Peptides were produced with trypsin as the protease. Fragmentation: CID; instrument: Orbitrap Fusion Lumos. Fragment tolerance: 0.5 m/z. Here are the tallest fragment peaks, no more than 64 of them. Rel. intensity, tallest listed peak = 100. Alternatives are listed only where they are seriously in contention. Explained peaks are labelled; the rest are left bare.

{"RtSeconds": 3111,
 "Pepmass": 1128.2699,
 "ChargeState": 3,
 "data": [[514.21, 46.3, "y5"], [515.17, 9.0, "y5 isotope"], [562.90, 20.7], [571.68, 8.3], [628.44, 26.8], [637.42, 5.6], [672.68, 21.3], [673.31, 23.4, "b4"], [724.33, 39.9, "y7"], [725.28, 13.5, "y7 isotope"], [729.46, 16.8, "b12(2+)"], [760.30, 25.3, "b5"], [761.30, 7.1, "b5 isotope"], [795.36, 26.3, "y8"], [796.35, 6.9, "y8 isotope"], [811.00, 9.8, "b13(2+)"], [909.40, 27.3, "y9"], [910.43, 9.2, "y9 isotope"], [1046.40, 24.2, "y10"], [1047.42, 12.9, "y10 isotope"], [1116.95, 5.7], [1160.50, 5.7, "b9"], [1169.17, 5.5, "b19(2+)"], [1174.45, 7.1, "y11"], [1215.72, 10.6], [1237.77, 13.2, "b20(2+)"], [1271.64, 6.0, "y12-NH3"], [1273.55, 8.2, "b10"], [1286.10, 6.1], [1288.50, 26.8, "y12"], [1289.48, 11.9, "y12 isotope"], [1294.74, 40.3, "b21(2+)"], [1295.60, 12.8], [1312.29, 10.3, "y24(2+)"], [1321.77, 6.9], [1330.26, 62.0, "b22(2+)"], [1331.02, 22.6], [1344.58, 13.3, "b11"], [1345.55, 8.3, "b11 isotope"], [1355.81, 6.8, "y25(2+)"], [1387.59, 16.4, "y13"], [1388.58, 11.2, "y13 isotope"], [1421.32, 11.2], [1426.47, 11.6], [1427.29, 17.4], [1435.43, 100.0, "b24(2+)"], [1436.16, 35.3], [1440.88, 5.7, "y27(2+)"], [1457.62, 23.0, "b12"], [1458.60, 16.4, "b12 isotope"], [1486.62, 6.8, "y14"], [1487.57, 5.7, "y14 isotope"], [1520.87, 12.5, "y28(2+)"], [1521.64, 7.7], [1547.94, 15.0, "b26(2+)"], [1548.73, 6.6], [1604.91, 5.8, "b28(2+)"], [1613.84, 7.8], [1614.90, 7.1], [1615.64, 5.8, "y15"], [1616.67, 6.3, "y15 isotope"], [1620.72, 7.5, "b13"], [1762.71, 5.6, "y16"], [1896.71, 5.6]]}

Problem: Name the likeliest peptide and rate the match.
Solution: [+229.1629]-IC[+57.0215]GLSPTTTLAIYFEVVNQHNAPIPQGGR
How sure: 99%
Close rivals: none found